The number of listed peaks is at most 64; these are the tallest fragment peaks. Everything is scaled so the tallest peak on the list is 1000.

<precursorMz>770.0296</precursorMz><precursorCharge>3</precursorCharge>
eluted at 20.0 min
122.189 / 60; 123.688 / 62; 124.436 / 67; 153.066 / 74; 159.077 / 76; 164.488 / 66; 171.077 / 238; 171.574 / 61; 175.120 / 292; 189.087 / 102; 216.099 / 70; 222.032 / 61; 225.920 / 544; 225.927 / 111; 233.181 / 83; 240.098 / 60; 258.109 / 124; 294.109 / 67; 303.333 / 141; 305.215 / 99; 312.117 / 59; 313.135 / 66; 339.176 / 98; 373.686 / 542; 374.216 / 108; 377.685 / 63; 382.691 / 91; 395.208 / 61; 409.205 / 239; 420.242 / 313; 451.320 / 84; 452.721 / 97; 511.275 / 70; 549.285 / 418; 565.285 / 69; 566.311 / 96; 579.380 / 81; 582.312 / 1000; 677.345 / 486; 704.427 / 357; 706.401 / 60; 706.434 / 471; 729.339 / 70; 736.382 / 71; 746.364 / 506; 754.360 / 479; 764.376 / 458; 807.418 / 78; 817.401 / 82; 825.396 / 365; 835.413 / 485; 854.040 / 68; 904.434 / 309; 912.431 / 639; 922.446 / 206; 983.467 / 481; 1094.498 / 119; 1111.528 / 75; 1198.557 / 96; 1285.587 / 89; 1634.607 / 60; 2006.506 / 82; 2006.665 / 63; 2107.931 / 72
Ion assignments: 159.077 -> int SA; 171.077 -> int ST-H2O; 175.120 -> y1; 189.087 -> int ST; 216.099 -> int QS; 240.098 -> int EQ-H2O; 258.109 -> int EQ; 305.215 -> intact tag; 374.216 -> y3; 377.685 -> y7^2; 420.242 -> b1; 511.275 -> y4; 549.285 -> b2; 565.285 -> y5-NH3; 582.312 -> y5; 677.345 -> b3; 736.382 -> a4; 746.364 -> b4-H2O; 754.360 -> y7; 764.376 -> b4; 807.418 -> a5; 817.401 -> b5-H2O; 825.396 -> y8; 835.413 -> b5; 904.434 -> b6-H2O; 912.431 -> y9; 922.446 -> b6; 983.467 -> y10; 1094.498 -> y11-NH3; 1111.528 -> y11; 1198.557 -> y12; 1285.587 -> y13
Likeliest peptide: [TMTpro]-DEQSASTSSQASAGDAHQAR (0.99)
PTMs: a TMTpro tag on the N-terminus
Calculated mass: 2307.0648 Da
Precursor error: +0.9 ppm
Matched intensity: 66%
Bonds covered: 17 of 19
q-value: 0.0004

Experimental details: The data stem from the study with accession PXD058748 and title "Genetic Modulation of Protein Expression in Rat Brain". Sample from Rattus norvegicus. The protease here was trypsin. The measurements used Orbitrap Fusion as the mass spectrometer and HCD for fragmentation.